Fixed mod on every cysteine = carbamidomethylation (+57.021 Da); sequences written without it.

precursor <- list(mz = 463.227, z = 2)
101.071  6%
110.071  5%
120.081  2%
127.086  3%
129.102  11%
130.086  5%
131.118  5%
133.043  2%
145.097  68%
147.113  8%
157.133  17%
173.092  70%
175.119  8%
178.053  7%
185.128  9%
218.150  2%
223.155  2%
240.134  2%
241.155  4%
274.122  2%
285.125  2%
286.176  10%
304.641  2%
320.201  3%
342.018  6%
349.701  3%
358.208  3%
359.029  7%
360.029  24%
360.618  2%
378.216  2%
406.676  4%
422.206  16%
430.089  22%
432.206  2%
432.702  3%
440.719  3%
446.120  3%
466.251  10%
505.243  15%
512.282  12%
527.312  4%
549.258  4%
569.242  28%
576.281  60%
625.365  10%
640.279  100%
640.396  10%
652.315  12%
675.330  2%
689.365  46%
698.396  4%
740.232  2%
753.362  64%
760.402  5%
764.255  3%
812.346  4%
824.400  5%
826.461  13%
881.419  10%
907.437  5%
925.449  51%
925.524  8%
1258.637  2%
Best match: TAIAM[Oxidation]GM[Oxidation]AK [very high]
Molecular formula: C37H68N10O13S2
Measured neutral mass: 924.439 Da
Residues whose order the peaks leave open: G6-M7
Annotation: {"129.102": "y1-H2O", "130.086": "y1-NH3", "145.097": "a2", "147.113": "y1", "157.133": "AI-CO internal", "173.092": "b2", "185.128": "AI internal", "218.150": "y2", "285.125": "y5^2", "286.176": "b3", "358.208": "y4-CH4SO", "422.206": "y4", "505.243": "y5-CH4SO", "569.242": "y5", "576.281": "y6-CH4SO", "640.279": "y6", "689.365": "y7-CH4SO", "753.362": "y7", "760.402": "y8-CH4SO", "824.400": "y8", "925.449": "p"}

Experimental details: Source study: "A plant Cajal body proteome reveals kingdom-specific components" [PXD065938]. Sampled organism(s): Nicotiana benthamiana. Experimental condition: material: leaf nuclear fractions and isolated Cajal bodies; extract: fluorescence-activated sorted nuclei and particles, crosslink reversed; method: label-free, Orbitrap Exploris 480, top20 HCD; pooled peak list. The protein sample was treated with trypsin for digestion. Where isotope peaks gave a fragment's charge, it was converted to its singly charged m/z.